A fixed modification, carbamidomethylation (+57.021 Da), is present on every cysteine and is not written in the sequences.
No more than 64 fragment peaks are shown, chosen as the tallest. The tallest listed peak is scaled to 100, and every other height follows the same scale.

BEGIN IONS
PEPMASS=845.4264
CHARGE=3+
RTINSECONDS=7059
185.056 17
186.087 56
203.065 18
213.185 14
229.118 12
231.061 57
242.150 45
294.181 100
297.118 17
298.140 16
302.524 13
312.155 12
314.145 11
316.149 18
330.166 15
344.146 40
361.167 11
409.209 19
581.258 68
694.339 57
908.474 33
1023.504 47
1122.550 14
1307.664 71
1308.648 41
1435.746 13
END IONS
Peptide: DDIQGQLDTLKGQVDTLLGDDFK, confident, 99%
Mods: none | Calculated mass: 2533.2548 Da | Precursor error: +1.0 ppm | Share of listed intensity explained: 83% | Backbone bonds with an ion: 10 of 22 | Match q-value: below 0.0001
Identified fragments:
m/z 186.09: int QG
m/z 203.07: a2
m/z 229.12: int DI
m/z 231.06: b2
m/z 242.15: int IQ
m/z 294.18: y2
m/z 312.16: int LDT-H2O
m/z 314.15: int QGQ
m/z 316.15: a3
m/z 330.17: int LDT
m/z 344.15: b3
m/z 409.21: y3
m/z 581.26: y5
m/z 694.34: y6
m/z 908.47: y8
m/z 1023.50: y9
m/z 1307.66: y12
m/z 1435.75: y13

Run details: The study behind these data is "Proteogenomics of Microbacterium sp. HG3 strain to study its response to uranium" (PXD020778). The sample originates from Microbacterium sp. Conditions of this sample: strain: HG3. Proteins were cut into peptides with trypsin. Instrument | Q Exactive HF.